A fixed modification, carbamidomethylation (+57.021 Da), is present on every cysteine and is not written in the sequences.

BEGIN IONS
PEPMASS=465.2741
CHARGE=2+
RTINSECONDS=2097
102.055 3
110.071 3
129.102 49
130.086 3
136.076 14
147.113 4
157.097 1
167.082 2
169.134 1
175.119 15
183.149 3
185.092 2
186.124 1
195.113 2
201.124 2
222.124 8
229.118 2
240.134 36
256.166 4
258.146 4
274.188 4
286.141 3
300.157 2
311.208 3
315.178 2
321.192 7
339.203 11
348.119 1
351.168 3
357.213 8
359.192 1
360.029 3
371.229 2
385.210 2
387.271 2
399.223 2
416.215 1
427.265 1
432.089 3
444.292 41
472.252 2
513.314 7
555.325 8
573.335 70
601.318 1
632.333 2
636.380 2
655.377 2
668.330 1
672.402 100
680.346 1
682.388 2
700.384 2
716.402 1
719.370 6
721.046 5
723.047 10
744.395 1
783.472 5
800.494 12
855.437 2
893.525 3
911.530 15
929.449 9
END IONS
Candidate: EKVEGIVR - confident
Modified residues: none
Elemental formula: C40H72N12O13
Calculated monoisotopic mass: 928.5342 Da
Intensity explained: 63%
Bond coverage: 7 of 7
Precursor neutral mass: 928.534 Da
Peak labels: y1 +R at 175.119, y2 +V at 274.188, y3 +I at 387.271, y4 +G at 444.292, y5 +E at 573.335, y6 +V at 672.402, y7 +K at 800.494, b2 +EK at 258.146, b3 +V at 357.213, y4-NH3 at 427.265, y5-H2O at 555.325, y6-NH3 at 655.377, y7-NH3 at 783.472, b2-H2O at 240.134, b3-H2O at 339.203, a1 at 102.055, internal-VE-CO at 201.124, internal-VE at 229.118, internal-VEG at 286.141, internal-EGI at 300.157, internal-VEGI at 399.223

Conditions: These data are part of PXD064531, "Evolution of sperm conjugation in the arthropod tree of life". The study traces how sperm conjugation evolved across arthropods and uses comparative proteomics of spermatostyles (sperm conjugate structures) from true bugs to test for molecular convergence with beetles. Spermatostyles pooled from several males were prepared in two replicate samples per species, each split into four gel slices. Sample details: organism: Cuerna striata; material: spermatostyles (pooled from several males); extract: SDS-PAGE gel slice, in-gel tryptic digest; fraction: gel slice 2. Protease for the digest: trypsin. Instrument for these spectra: Orbitrap Fusion Lumos.